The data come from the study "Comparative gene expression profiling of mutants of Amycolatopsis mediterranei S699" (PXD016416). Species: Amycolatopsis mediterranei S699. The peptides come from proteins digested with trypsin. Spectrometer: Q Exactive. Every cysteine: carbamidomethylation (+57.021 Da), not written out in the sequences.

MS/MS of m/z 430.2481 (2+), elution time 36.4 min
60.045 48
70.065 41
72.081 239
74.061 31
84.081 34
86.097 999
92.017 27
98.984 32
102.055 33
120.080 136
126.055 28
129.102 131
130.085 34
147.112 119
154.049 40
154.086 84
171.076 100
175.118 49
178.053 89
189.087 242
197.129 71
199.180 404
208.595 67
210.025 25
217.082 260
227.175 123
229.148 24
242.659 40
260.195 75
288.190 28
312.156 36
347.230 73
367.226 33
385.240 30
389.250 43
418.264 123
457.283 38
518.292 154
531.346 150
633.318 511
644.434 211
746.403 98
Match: LLDELTR
Certainty: 0.75
Lower-ranked matches: LLDEITR, probability 0.25
Observed mass: 858.482 Da
Labelled peaks (top candidate): {"imm. T": 74.061, "imm. L/I": 86.097, "imm. E": 102.055, "y1": 175.118, "a2": 199.180, "b2": 227.175, "y3": 389.250, "y4": 518.292, "y5": 633.318, "y6": 746.403}
Another precursor seems to contribute: SELLASIK/2 at m/z 430.76, with y1 147.112, b2 217.082, y2 260.195, y3 347.230, y4 418.264, y5 531.346, y6 644.434